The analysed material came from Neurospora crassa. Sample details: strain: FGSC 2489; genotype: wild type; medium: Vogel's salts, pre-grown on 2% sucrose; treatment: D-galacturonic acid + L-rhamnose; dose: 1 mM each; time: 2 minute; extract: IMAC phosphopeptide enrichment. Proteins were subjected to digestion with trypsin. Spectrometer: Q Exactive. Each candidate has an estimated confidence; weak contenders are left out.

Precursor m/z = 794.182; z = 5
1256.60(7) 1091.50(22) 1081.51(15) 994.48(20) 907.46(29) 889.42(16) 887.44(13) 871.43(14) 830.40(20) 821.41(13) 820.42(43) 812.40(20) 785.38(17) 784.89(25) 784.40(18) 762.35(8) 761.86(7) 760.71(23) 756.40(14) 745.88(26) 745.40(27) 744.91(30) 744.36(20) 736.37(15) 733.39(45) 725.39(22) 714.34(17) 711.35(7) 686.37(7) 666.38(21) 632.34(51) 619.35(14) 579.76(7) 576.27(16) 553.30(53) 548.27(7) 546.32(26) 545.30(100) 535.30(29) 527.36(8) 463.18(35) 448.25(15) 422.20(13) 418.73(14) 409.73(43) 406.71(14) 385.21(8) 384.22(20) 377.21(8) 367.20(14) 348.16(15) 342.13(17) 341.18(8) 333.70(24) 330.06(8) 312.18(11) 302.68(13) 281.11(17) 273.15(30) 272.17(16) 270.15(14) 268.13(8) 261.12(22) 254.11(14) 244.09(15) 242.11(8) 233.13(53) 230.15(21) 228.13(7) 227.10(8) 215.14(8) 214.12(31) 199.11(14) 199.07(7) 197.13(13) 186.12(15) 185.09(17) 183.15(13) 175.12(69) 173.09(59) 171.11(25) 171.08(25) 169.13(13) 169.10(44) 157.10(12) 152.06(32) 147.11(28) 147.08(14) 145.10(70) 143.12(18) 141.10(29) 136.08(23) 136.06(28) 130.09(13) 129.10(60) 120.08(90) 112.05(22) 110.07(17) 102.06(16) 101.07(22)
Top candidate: TAPAPSSIITSAPYSDLTETLTKS[Phospho]PTSSSSSSTSPATTR via the M+1 peak, probability 30%; alternatively TAPAPSSIITS[Phospho]APYSDLTETLTKSPTSSSSSSTSPATTR via the M+1 peak, probability 20%; alternatively TAPAPSSIIT[Phospho]SAPYSDLTETLTKSPTSSSSSSTSPATTR via the M+1 peak, probability 15%; alternatively another sequence or form, probability 35%
Observed mass: 3965.874 Da (M+1 peak)
Peak assignments (first sequence):
175.12  y1
377.21  y3
448.25  y4
545.30  y5
273.15  y5++
632.34  y6
733.39  y7
367.20  y7++
820.42  y8
907.46  y9
994.48  y10
1081.51  y11
173.09  b2
270.15  b3
341.18  b4
725.39  b8
576.27  y12-NH3++
761.86  y16-H3PO4++
145.10  a2
348.16  int. PYS
385.21  int. PSSI
463.18  int. PYSD
553.30  int. PAPSSI
102.06  imm. E
136.08  imm. Y
762.35  y16-H3PO4++ M+1